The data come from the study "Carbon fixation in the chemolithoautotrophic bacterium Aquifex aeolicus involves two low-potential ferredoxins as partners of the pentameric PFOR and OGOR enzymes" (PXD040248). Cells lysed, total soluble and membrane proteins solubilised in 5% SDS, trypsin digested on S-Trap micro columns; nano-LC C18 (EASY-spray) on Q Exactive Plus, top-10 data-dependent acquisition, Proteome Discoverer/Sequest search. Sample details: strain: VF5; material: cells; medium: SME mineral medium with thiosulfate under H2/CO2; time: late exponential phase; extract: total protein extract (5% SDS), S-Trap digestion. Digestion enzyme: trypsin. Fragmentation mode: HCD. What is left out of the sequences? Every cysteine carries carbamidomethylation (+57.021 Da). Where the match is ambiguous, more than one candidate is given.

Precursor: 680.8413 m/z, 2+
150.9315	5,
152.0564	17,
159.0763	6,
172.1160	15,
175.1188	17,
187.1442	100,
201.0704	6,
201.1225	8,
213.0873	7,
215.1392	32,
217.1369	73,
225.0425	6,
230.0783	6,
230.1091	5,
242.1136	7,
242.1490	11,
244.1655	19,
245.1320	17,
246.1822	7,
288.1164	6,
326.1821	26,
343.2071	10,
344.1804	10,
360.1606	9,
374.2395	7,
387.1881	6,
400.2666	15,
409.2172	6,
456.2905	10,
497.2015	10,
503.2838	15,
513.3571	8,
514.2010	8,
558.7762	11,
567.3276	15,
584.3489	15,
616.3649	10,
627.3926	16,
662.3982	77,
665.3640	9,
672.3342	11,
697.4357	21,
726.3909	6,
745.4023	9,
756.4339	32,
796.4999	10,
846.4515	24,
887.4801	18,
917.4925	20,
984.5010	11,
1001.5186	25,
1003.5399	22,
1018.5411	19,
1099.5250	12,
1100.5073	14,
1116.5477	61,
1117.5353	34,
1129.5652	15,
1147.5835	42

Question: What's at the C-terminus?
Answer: Lysine, written K.

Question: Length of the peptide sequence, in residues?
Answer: Length: 11 residues.

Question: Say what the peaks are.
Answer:
* 244.1655 = y2+
* 400.2666 = y3+
* 627.3926 = y5+
* 756.4339 = y6+
* 887.4801 = y7+
* 1001.5186 = y8+
* 1116.5477 = y9+
* 558.7762 = y9++
* 245.1320 = b2+
* 360.1606 = b3+
* 984.5010 = y8-NH3+
* 1099.5250 = y9-NH3+
* 217.1369 = a2+

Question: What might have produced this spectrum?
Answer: {"MLDNMENLRPK": "almost certain"}
Probably co-isolated: TIETATEIEQVK, charge 2, m/z 681.36; its peaks: b2+ 215.1392, y2+ 246.1822, b3+ 344.1804, y3+ 374.2395, y4+ 503.2838, y5+ 616.3649, y7+ 846.4515, y8+ 917.4925, y9+ 1018.5411, y10+ 1147.5835